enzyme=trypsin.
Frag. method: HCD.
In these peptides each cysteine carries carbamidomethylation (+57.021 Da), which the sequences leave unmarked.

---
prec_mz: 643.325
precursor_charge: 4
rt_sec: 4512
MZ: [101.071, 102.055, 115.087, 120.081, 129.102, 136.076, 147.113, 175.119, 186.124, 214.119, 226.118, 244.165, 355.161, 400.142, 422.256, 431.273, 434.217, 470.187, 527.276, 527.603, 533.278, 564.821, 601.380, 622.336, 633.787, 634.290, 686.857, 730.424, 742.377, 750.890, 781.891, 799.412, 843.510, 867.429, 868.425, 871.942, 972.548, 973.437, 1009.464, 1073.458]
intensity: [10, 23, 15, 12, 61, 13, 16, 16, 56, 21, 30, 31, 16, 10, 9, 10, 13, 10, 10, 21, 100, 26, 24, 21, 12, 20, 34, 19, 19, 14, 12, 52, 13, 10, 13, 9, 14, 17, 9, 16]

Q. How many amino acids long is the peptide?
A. Residues: 23.

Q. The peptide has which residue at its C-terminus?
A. Arginine [R].

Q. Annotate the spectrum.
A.
ion	m/z
y1	175.119
y3	431.273
y5	601.380
y6	730.424
y7	843.510
y7²⁺	422.256
y8	972.548
y10²⁺	564.821
y11²⁺	622.336
y12²⁺	686.857
y13²⁺	750.890
y14²⁺	799.412
y14³⁺	533.278
y13-NH3²⁺	742.377
int PQ	226.118
int PQE	355.161
int PQED	470.187
imm. Q	101.071
imm. E	102.055

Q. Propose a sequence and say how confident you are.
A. IKNENTEGSPQEDGVELEGLKQR
Conf.: confident, 99%

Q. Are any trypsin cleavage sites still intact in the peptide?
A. The count is 2, after K2 and K21.